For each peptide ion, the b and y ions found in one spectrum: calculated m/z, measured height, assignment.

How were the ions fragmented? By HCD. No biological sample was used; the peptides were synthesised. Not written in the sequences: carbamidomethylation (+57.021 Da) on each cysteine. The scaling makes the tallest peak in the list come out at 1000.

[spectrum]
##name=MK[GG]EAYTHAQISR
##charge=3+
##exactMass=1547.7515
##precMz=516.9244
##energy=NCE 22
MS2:
[175.1190,30] y1
[262.1510,20] y2
[356.1985,110] y6²⁺
[374.1856,160] b2
[375.2350,40] y3
[406.7223,60] y7²⁺
[488.2213,180] b7²⁺
[503.2282,60] b3
[503.2936,110] y4
[523.7725,270] y9²⁺
[574.3307,260] y5
[587.7691,70] b9²⁺
[588.2938,1000] y10²⁺
[687.8271,20] b11²⁺
[709.3628,370] y11²⁺
[711.3896,50] y6
[737.3287,40] b5
[838.3763,60] b6
[975.5007,20] y8

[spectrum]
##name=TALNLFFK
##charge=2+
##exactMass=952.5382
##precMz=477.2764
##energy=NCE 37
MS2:
[147.1128,450] y1
[173.0921,1000] b2
[286.1761,40] b3
[294.1812,960] y2
[400.2191,30] b4
[441.2496,650] y3
[513.3031,20] b5
[554.3337,260] y4
[668.3766,360] y5
[781.4607,330] y6
[852.4978,90] y7

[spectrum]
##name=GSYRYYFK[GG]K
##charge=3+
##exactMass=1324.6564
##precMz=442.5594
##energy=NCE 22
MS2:
[145.0608,150] b2
[147.1128,40] y1
[232.6162,30] b4²⁺
[268.6632,40] y3²⁺
[314.1479,30] b5²⁺
[350.1949,20] y4²⁺
[389.2507,180] y2
[395.6796,110] b6²⁺
[431.7265,10] y5²⁺
[464.2252,60] b4
[469.2138,10] b7²⁺
[509.7771,110] y6²⁺
[536.3191,370] y3
[590.2827,10] b8²⁺
[591.3087,1000] y7²⁺
[627.2885,90] b5
[634.8248,390] y8²⁺
[699.3824,50] y4
[790.3519,60] b6
[862.4457,10] y5
[937.4203,10] b7

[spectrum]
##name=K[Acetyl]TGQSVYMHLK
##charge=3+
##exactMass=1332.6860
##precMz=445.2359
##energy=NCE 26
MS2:
[147.1128,50] y1
[229.1239,20] b4²⁺
[260.1969,70] y2
[264.6518,20] y4²⁺
[272.1605,110] b2
[272.6399,30] b5²⁺
[322.1741,20] b6²⁺
[329.1819,30] b3
[346.1834,190] y5²⁺
[395.7177,30] y6²⁺
[397.2558,170] y3
[439.2336,70] y7²⁺
[457.2405,170] b4
[528.2963,290] y4
[531.7737,60] y9²⁺
[537.7555,10] b9²⁺
[544.2726,340] b5
[582.2975,50] y10²⁺
[643.3409,50] b6
[691.3596,1000] y5
[790.4280,90] y6
[877.4600,130] y7